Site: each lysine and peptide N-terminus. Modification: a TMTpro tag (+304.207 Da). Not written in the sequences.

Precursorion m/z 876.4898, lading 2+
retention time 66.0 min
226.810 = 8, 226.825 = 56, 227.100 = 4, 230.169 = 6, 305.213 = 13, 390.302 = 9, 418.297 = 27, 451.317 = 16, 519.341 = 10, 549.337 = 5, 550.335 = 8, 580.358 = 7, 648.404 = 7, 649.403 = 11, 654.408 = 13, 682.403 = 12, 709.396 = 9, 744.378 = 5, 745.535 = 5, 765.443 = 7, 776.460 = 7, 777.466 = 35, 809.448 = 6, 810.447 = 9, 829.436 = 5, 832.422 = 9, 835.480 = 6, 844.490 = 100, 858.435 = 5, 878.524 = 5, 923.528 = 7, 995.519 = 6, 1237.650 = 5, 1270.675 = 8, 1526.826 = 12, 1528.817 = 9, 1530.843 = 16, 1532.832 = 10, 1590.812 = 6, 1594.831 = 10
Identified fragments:
451.317,y(1)
580.358,y(2)
709.396,y(3)
810.447,y(4)
923.528,y(5)
418.297,b(1)
519.341,b(2)
682.403,b(3)
829.436,b(4)
1270.675,y(8)-CH4SO
765.443,b(4)-CH4SO
878.524,b(5)-CH4SO
1237.650,b(8)-CH4SO
390.302,a(1)
654.408,a(3)
305.213,whole tag
Candidate sequences:
#1 LTYM[+15.9949]LTEEK, probability 0.60
#2 LTYM[+15.9949]ITEEK, probability 0.35
Precursor neutral mass: 1750.965 Da

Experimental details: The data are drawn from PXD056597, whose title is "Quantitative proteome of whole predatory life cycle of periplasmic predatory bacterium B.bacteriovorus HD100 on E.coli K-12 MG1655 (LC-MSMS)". The sample derives from Bdellovibrio bacteriovorus HD100. Experimental condition: strain: HD100 and K-12 MG1655; material: cell pellet; genotype: wild type; medium: Ca/HEPES buffer. Digested with trypsin. Spectrometer: Orbitrap Fusion Lumos.